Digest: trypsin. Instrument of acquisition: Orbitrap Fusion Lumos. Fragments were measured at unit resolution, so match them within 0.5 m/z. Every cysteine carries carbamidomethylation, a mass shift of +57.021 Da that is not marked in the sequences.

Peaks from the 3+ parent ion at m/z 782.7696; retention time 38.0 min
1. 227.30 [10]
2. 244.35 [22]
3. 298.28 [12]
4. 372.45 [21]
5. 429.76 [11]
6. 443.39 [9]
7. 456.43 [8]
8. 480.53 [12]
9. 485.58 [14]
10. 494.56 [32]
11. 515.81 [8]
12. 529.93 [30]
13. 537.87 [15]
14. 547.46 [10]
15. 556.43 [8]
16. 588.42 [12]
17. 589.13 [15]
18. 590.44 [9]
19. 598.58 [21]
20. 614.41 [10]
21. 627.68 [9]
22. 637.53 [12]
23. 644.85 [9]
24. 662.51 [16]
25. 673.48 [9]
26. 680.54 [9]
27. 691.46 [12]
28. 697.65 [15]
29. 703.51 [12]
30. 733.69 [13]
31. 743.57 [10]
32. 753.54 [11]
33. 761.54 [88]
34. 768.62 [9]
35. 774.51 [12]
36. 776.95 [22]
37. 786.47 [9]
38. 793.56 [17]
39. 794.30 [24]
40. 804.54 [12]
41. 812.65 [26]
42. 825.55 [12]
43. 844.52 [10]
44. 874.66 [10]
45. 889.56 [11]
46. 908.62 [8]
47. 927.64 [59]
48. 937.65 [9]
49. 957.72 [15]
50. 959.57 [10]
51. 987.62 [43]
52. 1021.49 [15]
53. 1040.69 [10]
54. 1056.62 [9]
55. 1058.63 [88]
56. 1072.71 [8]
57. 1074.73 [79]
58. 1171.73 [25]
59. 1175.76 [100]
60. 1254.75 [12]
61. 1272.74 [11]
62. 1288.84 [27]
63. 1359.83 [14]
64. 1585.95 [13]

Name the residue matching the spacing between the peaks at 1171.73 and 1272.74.
The two peaks differ by 101.01; this matches threonine (T), residue mass 101.05.

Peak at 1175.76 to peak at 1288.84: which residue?
With a residue mass of 113.08, leucine or isoleucine (L/I) matches the gap of 113.08.

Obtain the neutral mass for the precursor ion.
The m/z less the proton mass (1.00728), all multiplied by 3, is 2345.287 Da.

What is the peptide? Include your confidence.
FSAKLDVPEALTFDDVLLKPK
ID confidence: 0.99
Other contenders: none

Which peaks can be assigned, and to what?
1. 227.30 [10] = ?
2. 244.35 [22] = y2
3. 298.28 [12] = ?
4. 372.45 [21] = y3
5. 429.76 [11] = b8 2+
6. 443.39 [9] = ?
7. 456.43 [8] = ?
8. 480.53 [12] = ?
9. 485.58 [14] = ?
10. 494.56 [32] = b9 2+
11. 515.81 [8] = ?
12. 529.93 [30] = b10 2+
13. 537.87 [15] = ?
14. 547.46 [10] = b5
15. 556.43 [8] = ?
16. 588.42 [12] = y10 2+
17. 589.13 [15] = ?
18. 590.44 [9] = ?
19. 598.58 [21] = y5
20. 614.41 [10] = ?
21. 627.68 [9] = ?
22. 637.53 [12] = ?
23. 644.85 [9] = y11 2+
24. 662.51 [16] = b6
25. 673.48 [9] = ?
26. 680.54 [9] = y12 2+ or y6-NH3
27. 691.46 [12] = ?
28. 697.65 [15] = y6
29. 703.51 [12] = ?
30. 733.69 [13] = ?
31. 743.57 [10] = b7-H2O
32. 753.54 [11] = ?
33. 761.54 [88] = b7
34. 768.62 [9] = ?
35. 774.51 [12] = ?
36. 776.95 [22] = p-H2O 3+
37. 786.47 [9] = ?
38. 793.56 [17] = y14 2+
39. 794.30 [24] = ?
40. 804.54 [12] = ?
41. 812.65 [26] = y7
42. 825.55 [12] = b15 2+
43. 844.52 [10] = ?
44. 874.66 [10] = ?
45. 889.56 [11] = ?
46. 908.62 [8] = ?
47. 927.64 [59] = y8
48. 937.65 [9] = ?
49. 957.72 [15] = ?
50. 959.57 [10] = ?
51. 987.62 [43] = b9
52. 1021.49 [15] = y18 2+
53. 1040.69 [10] = b10-H2O
54. 1056.62 [9] = y19 2+ or y9-H2O
55. 1058.63 [88] = b10
56. 1072.71 [8] = ?
57. 1074.73 [79] = y9
58. 1171.73 [25] = b11
59. 1175.76 [100] = y10
60. 1254.75 [12] = b12-H2O
61. 1272.74 [11] = b12
62. 1288.84 [27] = y11
63. 1359.83 [14] = y12
64. 1585.95 [13] = y14

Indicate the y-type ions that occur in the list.
y2, y3, y5, y6, y7, y8, y9, y10, y11, y12, y14 and y18.

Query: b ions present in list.
b5, b6, b7, b8, b9, b10, b11, b12 and b15.

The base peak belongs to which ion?
Ion: y10. m/z: 1175.76. Corresponds to the last 10 residues (TFDDVLLKPK), charge 1+.

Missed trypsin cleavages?
1 (after K4).